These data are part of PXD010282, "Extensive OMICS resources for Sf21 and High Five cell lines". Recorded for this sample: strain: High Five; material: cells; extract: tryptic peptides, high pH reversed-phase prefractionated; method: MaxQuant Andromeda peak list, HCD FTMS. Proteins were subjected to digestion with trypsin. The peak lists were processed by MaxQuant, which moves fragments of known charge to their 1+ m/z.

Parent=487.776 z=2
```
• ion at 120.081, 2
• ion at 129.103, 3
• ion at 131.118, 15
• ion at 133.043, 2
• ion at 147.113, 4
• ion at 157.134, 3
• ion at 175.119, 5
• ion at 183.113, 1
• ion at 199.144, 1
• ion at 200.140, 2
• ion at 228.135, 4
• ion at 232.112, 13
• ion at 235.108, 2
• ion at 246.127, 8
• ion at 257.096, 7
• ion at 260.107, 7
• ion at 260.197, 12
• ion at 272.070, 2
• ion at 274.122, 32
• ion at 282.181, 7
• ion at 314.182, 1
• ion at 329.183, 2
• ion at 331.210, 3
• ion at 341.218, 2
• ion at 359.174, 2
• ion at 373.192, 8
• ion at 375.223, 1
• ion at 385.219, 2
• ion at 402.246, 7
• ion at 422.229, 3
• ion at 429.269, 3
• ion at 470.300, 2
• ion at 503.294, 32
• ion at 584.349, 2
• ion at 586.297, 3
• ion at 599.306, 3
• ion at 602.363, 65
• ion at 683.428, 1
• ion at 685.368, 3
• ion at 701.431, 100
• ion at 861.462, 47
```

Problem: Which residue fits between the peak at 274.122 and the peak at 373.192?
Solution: Observed difference: 99.070. Matching residue: valine (V). Residue mass: 99.068.

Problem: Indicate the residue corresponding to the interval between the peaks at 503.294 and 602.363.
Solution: Peak-to-peak difference 99.069; matches valine (V), residue mass 99.068.

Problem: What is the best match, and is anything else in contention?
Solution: IC(+57.02)VVTAGVR
Conf.: secure, 99%

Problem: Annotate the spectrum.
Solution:
immonium C(cam): 133.043
y1: 175.119
int. VV: 199.144
int. AGV: 228.135
int. C(+57.02)V-28: 232.112
a2: 246.127
int. C(+57.02)V: 260.107
b2: 274.122
y3-17: 314.182
int. VTAG: 329.183
y3: 331.210
int. C(+57.02)VV: 359.174
b3: 373.192
y4-17: 385.219
y4: 402.246
y8-18^2: 422.229
y5: 503.294
y6-18: 584.349
y6: 602.363
y7: 701.431
y8: 861.462

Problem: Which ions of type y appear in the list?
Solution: y1, y3, y4, y5, y6, y7 and y8.

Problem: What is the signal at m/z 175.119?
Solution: m/z 175.119 represents y1, namely the last residue (R), charge 1+.

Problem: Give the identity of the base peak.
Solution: Peak at m/z 701.431, assigned y7: the last 7 residues (VVTAGVR), charge 1+.